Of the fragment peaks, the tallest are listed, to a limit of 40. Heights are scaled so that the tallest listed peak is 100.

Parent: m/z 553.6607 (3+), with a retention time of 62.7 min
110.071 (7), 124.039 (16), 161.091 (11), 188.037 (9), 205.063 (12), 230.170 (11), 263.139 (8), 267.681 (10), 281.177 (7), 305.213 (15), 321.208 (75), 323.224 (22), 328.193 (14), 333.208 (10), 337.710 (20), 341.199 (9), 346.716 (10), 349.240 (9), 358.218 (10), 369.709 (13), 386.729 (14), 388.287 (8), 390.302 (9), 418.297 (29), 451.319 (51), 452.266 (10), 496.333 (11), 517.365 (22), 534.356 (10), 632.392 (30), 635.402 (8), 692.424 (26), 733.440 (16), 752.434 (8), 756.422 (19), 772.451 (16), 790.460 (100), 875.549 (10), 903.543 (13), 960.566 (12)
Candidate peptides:
  [TMTpro]-LVDTGIGM[Oxidation]TK[TMTpro] | favoured, 70%
  [TMTpro]-IVDTGIGM[Oxidation]TK[TMTpro] | outside chance, 25%
Leucine and isoleucine cannot be told apart here.
Neutral mass: 1657.960 Da
Fragment annotation for the first candidate: 790.460 b5; 451.319 y1; 632.392 b3; 418.297 b1; 692.424 y4-CH4SO; 517.365 b2; 756.422 y4; 733.440 b4; 772.451 b5-H2O; 305.213 tag ion; 369.709 y4-H2O^2+; 903.543 b6; 960.566 b7; 205.063 int(GM[Oxidation]); 534.356 y2-H2O; 267.681 y2-H2O^2+; 875.549 a6; 341.199 y3-H2O^2+; 390.302 a1; 635.402 y3-CH4SO

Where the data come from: The sample originates from Homo sapiens. Sample conditions: strain: SK-MEL-28; material: melanoma cells. enzyme=trypsin. Mass spectrometer: Orbitrap Exploris 480. Fragmentation method: HCD.